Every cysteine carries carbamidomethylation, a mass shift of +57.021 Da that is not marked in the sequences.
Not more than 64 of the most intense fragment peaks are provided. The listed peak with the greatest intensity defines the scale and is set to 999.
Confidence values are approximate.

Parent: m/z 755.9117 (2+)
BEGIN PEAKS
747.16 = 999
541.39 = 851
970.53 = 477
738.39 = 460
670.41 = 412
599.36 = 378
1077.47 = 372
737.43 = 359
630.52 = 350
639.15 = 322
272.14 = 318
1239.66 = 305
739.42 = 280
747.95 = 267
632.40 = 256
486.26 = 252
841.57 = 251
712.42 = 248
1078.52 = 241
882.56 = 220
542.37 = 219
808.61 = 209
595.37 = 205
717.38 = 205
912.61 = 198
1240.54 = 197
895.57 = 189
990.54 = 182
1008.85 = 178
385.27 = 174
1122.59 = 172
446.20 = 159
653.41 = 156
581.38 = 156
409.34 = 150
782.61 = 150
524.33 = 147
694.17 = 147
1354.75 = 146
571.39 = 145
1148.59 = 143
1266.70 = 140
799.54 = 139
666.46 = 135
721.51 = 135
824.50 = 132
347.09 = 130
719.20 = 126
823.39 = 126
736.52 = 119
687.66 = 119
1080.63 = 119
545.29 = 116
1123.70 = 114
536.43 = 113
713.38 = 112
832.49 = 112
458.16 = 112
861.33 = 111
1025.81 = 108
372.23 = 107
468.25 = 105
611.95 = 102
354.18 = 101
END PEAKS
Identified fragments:
747.16	precursor-H2O 2+
541.39	y4
970.53	b8
670.41	y5
599.36	b5
639.15	y10 2+
272.14	y2
1239.66	b10
486.26	b4
841.57	b7
712.42	b6
542.37	y4 13C
912.61	y7
1240.54	b10 13C
895.57	y7-NH3
653.41	y5-NH3
581.38	b5-H2O
524.33	y4-NH3
571.39	a5
799.54	y6
824.50	b7-NH3
823.39	b7-H2O
713.38	b6 13C
458.16	a4
372.23	b3
468.25	b4-H2O
354.18	b3-H2O
Peptide candidates:
  FSHNLLEELRPR (prob. 99%)
Chemical formula: C67H107N21O19
Calculated monoisotopic mass: 1509.8052 Da
Precursor mass error: +2.4 ppm
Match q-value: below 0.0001
Protein: Methionine--tRNA ligase (metG, U1EWJ4)
Residues: 217-228
Residues the ladder does not order: F1-S2, L9-R10, P11-R12

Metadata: The sample was taken from Cutibacterium granulosum DSM 20700. Proteolytic enzyme: trypsin. Mass spectrometer: Orbitrap Fusion Lumos. Fragmentation method: CID. The fragment scans are low resolution (about ±0.5 m/z).